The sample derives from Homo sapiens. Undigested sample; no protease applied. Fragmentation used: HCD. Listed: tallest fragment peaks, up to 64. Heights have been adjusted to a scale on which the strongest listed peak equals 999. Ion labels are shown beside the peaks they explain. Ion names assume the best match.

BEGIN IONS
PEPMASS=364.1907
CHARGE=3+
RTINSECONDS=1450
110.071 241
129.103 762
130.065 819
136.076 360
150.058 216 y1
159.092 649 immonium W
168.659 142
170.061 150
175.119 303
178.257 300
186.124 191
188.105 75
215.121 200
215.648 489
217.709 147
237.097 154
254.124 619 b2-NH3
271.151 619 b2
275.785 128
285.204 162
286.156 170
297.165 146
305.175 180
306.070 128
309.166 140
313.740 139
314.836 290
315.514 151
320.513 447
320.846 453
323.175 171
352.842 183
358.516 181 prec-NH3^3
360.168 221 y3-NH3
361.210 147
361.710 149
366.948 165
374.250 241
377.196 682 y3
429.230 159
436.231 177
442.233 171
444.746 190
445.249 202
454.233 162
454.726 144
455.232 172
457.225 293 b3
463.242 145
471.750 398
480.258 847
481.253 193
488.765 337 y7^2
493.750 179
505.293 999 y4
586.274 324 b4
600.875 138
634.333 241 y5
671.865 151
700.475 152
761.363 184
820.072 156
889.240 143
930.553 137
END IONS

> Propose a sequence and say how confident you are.
NRWEKRAM (secure, 99%)

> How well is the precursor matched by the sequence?
The computed m/z is 364.1907; the error is therefore +0.1 ppm.

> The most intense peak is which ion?
The peak at m/z 505.293 is the ion y4, which here means the last 4 residues (KRAM), charge 1+.

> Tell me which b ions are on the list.
b2, b3 and b4.

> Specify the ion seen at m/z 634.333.
mz=634.333; ion=y5; description=the last 5 residues (EKRAM), charge 1+